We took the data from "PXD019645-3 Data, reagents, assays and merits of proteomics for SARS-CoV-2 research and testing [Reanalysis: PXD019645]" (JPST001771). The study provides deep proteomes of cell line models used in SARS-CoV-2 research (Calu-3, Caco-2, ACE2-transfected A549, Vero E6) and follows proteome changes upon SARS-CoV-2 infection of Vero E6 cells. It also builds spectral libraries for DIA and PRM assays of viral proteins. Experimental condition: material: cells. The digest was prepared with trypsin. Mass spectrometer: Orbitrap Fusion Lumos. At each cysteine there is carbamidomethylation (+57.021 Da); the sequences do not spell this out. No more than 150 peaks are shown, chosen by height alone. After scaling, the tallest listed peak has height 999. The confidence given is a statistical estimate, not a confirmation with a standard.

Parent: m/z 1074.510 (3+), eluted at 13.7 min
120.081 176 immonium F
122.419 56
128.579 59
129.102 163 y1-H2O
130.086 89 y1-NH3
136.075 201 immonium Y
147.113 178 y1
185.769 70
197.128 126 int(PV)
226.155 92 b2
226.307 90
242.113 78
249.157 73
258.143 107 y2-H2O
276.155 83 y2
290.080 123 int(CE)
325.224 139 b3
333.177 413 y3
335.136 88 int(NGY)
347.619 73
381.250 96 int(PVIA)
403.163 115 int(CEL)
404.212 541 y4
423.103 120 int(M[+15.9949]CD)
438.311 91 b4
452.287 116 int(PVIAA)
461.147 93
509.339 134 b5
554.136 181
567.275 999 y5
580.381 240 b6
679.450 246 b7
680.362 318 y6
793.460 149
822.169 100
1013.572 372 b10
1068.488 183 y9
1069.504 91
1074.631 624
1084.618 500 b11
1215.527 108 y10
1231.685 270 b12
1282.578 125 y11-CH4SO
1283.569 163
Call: KPVIAAVNGYAFGGGCELAMM[+15.9949]CDIIYAGEK - 80% or KPVIAAVNGYAFGGGCELAM[+15.9949]MCDIIYAGEK - 20%
Precursor neutral mass: 3220.508 Da